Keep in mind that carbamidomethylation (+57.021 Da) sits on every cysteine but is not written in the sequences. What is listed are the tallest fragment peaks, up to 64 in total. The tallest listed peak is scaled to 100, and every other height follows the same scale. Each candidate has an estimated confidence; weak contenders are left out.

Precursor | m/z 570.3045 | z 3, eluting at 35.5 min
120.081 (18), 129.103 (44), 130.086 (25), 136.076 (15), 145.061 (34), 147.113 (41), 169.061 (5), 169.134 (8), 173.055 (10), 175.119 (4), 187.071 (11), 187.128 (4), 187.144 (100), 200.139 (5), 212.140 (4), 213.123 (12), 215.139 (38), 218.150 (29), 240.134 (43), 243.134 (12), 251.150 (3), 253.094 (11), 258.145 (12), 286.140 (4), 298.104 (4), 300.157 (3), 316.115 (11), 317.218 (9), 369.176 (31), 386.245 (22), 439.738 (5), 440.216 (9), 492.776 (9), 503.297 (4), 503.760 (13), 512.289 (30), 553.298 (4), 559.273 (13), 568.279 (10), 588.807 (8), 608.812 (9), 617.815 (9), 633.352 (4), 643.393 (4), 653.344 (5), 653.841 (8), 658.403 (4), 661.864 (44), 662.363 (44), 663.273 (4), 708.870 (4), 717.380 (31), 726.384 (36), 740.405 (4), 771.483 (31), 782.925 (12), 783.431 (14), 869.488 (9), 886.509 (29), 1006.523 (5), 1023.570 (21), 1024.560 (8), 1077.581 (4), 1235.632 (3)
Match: [Carbamyl]-TLEGELHDLRGQVAK [0.99]
PTMs: carbamylation on the N-terminus | Molecular formula: C72H121N23O25 | Monoisotopic mass: 1707.8904 Da | Precursor mass error: +0.7 ppm | Matched intensity: 69% | Bond coverage: 11 of 14 | Protein: Prelamin-A/C (LMNA, P02545) | Position in protein: 157-171 | Species: Homo sapiens | Residues whose order the peaks leave open: E5-L6, R10-Q12
Ions assigned: 129.10 is y1-H2O, 662.36 is y12^2+ M+1, 661.86 is y12^2+, 240.13 is b2-H2O, 147.11 is y1, 215.14 is int LE-CO, 726.38 is y13^2+, 145.06 is b1, 717.38 is y13-H2O^2+, 369.18 is b3-H2O, 771.48 is y7, 512.29 is y9^2+, 886.51 is y8, 218.15 is y2, 130.09 is y1-NH3, 386.25 is y7^2+, 1023.57 is y9, 783.43 is y14^2+ M+1, 782.93 is y14^2+, 243.13 is int LE, 258.15 is b2, 187.07 is int EG, 316.12 is int EGE, 253.09 is int HD, 317.22 is y3, 869.49 is y8-NH3, 200.14 is y2-H2O, 169.06 is int EG-H2O, 653.34 is y12-NH3^2+, 658.40 is y6, 298.10 is int EGE-H2O, 633.35 is y11^2+, 251.15 is int LH, 300.16 is int LEG

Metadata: Species sampled: Homo sapiens. The sample: material: lung tissue; clinical group: adjacent non-tumor lung; method: label-free LC-MS/MS, Q Exactive, basic reversed-phase fractionation; fraction: bRPLC fraction 02. enzyme=trypsin. Peptides were fragmented with HCD.